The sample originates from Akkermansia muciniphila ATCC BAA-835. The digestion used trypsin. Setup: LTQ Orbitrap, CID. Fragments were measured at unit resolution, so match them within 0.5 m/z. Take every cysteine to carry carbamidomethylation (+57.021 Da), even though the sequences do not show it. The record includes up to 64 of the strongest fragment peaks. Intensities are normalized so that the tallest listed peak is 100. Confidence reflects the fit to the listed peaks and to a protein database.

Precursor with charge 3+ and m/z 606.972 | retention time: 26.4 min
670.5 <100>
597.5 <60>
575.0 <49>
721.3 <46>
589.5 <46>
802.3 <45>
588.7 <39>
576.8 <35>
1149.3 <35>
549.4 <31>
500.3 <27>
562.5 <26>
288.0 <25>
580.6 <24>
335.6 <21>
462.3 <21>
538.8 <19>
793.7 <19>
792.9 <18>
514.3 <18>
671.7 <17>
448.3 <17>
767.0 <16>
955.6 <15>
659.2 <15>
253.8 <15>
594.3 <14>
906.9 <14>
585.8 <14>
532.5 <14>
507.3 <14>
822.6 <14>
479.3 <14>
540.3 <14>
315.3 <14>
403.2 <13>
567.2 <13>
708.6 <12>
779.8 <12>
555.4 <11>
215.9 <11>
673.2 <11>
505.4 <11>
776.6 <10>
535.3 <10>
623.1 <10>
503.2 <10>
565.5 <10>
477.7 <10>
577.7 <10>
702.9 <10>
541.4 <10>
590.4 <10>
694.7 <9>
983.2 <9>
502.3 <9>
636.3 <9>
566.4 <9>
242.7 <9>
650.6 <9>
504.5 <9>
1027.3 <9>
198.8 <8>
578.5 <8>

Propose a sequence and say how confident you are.
SQVFSTAADNQPAVDIR
Probability correct: 0.99
Also possible: none found

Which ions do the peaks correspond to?
215.9 (b2); 315.3 (b3); 403.2 (y3); 462.3 (b4); 502.3 (y4); 514.3 (y9++); 549.4 (b5 or y10++); 555.4 (y5-H2O); 575.0 (b11++); 670.5 (y6); 671.7 (y6 isotope); 721.3 (b7); 802.3 (y15++)

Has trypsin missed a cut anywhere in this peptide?
Missed cleavages: none.

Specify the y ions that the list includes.
y3, y4, y6, y9 and y15.